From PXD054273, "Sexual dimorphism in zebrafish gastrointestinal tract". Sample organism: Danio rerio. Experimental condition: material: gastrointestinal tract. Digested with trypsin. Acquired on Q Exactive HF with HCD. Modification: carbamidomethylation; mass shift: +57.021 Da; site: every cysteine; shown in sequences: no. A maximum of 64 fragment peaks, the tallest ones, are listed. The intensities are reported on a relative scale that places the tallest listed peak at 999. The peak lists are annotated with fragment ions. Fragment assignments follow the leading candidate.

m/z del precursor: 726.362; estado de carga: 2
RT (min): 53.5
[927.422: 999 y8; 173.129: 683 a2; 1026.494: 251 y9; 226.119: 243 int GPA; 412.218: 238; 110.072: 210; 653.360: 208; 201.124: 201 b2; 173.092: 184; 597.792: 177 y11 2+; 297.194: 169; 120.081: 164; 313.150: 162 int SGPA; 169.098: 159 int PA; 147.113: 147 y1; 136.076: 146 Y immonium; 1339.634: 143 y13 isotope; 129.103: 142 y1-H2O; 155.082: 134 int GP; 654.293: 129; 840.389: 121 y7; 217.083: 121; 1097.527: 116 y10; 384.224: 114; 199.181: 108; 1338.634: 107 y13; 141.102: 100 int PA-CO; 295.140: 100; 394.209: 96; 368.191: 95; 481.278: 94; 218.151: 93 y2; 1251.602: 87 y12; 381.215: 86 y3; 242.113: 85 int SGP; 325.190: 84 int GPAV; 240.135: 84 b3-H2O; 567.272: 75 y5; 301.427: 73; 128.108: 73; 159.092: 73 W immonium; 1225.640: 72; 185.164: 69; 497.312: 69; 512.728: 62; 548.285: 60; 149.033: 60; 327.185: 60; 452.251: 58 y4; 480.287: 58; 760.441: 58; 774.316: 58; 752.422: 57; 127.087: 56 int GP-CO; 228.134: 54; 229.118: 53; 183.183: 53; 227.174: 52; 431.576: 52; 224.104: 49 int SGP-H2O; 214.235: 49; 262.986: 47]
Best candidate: ISGPAVSWSDAYAK
Estimated probability: 0.99
Runners-up: none found
PTMs: none; Monoisotopic mass: 1450.7092 Da; Intensity explained: 60%; Cleavages seen: 12 of 13; Order taken from the database: W8-S9